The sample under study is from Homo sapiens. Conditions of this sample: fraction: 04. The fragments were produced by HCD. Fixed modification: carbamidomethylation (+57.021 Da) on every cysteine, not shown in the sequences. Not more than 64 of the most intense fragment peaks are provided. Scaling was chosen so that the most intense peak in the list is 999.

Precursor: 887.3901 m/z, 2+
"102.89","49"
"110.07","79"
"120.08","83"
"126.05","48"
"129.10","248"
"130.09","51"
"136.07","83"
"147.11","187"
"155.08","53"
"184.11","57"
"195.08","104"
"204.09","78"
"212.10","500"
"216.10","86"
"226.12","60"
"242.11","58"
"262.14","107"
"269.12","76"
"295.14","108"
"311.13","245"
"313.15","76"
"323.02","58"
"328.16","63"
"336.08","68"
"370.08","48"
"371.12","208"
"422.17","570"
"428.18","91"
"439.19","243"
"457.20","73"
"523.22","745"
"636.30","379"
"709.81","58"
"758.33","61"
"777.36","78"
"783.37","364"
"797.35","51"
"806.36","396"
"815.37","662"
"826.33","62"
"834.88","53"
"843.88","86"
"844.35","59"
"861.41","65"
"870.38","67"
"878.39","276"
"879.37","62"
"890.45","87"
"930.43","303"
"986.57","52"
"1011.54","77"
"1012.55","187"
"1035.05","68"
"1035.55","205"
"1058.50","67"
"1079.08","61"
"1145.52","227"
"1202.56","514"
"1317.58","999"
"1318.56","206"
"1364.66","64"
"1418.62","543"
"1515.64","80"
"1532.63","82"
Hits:
- SGPNTN[Deamidated]GSQFFLTCDK - firm
Mods: deamidation on N6
Molecular formula: C75H112N20O28S
Monoisotopic mass: 1772.7676 Da
Matched intensity: 77%
Cleavages seen: 15 of 15
From protein: Peptidyl-prolyl cis-trans isomerase E (PPIE, Q9UNP9)
Protein positions: 239-254
Organism: Homo sapiens
Peak annotations:
y1	147.11
y2	262.14
y3	422.17
y4	523.22
y5	636.30
y6	783.37
y7	930.43
y8	1058.50
y9	1145.52
y10	1202.56
y11	1317.58
y12	1418.62
y12^2	709.81
y14^2	815.37
y15^2	843.88
b3	242.11
b5	457.20
b9	844.35
y1-18	129.10
y1-17	130.09
y13-17	1515.64
y13-17^2	758.33
y14-18^2	806.36
y15-18^2	834.88
b5-18	439.19
b9-18	826.33
p-18^2	878.39
internal-GP	155.08
internal-PN-28	184.11
internal-PN	212.10
internal-NT	216.10
internal-GPN	269.12
internal-PNT-18	295.14
internal-PNT	313.15
internal-PNTN[Deamidated]	428.18
immonium F	120.08